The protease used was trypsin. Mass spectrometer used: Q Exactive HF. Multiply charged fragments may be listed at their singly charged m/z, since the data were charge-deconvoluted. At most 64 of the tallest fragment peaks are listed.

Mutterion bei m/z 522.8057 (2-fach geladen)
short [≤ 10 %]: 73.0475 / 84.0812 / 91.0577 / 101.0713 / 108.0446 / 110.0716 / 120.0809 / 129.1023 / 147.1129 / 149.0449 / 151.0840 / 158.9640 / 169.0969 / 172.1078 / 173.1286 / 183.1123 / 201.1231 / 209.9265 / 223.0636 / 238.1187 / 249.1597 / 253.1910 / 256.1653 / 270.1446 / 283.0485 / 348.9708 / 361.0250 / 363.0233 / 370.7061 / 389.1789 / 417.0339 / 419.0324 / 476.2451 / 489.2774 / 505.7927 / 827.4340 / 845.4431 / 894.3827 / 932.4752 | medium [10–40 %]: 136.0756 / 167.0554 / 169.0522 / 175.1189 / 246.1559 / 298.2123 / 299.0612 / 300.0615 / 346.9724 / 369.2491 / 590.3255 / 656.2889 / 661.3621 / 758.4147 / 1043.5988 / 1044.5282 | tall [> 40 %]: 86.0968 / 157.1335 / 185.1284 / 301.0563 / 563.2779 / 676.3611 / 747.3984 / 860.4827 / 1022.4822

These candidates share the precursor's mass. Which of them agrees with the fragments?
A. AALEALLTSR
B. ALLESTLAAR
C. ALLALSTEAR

ALLALSTEAR, choice C. The matched b and y ions number 2 for A, 6 for B and 10 for C.

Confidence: 99%
Fragment matches:
y1 175.1189
y2 246.1559
y4 476.2451
y5 563.2779
y6 676.3611
y7 747.3984
y8 860.4827
b2 185.1284
b3 298.2123
b4 369.2491
a2 157.1335
internal-LS-CO 173.1286
internal-LS-H2O 183.1123
internal-LS 201.1231
imm. L/I 86.0968